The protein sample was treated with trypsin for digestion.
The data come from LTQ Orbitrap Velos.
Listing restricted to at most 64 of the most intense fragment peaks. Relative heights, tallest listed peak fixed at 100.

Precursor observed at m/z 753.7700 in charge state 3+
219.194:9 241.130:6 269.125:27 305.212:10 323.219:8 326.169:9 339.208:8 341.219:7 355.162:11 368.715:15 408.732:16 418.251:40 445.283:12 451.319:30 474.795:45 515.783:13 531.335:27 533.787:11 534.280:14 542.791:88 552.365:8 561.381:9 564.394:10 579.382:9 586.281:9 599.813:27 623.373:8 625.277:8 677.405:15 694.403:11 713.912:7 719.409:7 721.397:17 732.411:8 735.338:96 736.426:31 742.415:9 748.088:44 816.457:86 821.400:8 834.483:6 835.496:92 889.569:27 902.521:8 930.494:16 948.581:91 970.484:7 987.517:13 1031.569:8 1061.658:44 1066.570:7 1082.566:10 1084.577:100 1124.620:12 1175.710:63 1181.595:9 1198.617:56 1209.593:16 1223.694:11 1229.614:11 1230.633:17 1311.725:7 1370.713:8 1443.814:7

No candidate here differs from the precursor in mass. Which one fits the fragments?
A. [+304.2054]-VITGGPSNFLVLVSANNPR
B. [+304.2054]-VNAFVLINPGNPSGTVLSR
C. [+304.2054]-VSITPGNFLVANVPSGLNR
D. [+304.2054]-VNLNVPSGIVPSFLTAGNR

The answer is B. Matched b and y ions stand at 0 for A, 15 for B, 1 for C and 0 for D.

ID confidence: fairly high, 90%
Annotated peaks: 719.409 = y7, 816.457 = y8, 408.732 = y8²⁺, 930.494 = y9, 987.517 = y10, 1084.577 = y11, 542.791 = y11²⁺, 1198.617 = y12, 599.813 = y12²⁺, 736.426 = b4, 835.496 = b5, 948.581 = b6, 1061.658 = b7, 1175.710 = b8, 1443.814 = b11, 970.484 = y10-NH3, 1066.570 = y11-H2O, 533.787 = y11-H2O²⁺, 534.280 = y11-NH3²⁺, 1181.595 = y12-NH3, 748.088 = precursor-NH3³⁺, 269.125 = int(NPG), 341.219 = int(LIN), 305.212 = cleaved tag